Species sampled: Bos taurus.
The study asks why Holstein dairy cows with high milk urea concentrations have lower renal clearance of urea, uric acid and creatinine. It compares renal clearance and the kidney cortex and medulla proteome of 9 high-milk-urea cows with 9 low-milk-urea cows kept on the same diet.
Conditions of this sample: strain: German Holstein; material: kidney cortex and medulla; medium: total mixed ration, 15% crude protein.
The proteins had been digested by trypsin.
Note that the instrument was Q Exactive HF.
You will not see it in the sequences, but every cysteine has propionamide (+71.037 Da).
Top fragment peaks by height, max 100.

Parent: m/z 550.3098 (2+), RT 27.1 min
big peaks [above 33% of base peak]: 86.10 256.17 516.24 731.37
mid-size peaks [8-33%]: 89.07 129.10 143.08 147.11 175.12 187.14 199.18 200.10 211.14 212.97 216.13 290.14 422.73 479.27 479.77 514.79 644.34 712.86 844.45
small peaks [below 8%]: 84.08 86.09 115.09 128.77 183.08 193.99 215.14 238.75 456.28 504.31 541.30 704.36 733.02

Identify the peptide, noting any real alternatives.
{"AAILSKPEDR": "99%"}

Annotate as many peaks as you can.
175.12,y1
290.14,y2
516.24,y4
644.34,y5
731.37,y6
844.45,y7
422.73,y7²⁺
479.27,y8²⁺
514.79,y9²⁺
143.08,b2
256.17,b3
456.28,b5
115.09,a2
541.30,parent-H2O²⁺
216.13,internal SK
84.08,imm(K-NH3)
86.10,imm(L/I)

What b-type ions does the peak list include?
b2, b3 and b5.